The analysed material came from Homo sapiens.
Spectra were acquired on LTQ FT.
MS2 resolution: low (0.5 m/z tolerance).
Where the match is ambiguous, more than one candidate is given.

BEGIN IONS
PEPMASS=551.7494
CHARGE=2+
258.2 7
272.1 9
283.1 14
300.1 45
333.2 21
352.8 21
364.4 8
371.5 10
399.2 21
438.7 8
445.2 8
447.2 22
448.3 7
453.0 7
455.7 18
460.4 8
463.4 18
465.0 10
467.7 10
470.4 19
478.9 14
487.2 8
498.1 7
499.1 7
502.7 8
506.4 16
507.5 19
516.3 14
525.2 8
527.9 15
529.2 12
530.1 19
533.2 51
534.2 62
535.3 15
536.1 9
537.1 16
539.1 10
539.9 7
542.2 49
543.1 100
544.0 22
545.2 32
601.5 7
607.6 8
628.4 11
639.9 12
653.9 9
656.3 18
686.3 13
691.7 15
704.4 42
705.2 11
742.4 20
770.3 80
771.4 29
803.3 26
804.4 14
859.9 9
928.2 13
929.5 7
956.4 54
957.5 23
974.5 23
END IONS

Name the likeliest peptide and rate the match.
[Ammonia-loss]-C[Carbamidomethyl]RVPC[Carbamidomethyl]NWK - 99%

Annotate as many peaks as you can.
272.1 a2+
283.1 b2-NH3+
300.1 b2+
333.2 y2+
352.8 y5++
399.2 b3+
447.2 y3+
448.3 y3+ 13C
543.1 prec-H2O++
656.3 b5+
704.4 y5+
705.2 y5+ 13C
770.3 b6+
771.4 b6+ 13C
803.3 y6+
804.4 y6+ 13C
956.4 b7+
957.5 b7+ 13C

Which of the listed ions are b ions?
b2, b3, b5, b6 and b7.

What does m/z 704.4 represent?
The peak at m/z 704.4 is assigned to y5+, which represents the last 5 residues (PCNWK), charge 1+.

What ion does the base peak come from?
That peak, m/z 543.1, is prec-H2O++: the whole peptide after loss of water.

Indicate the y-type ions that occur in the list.
y2, y3, y5 and y6.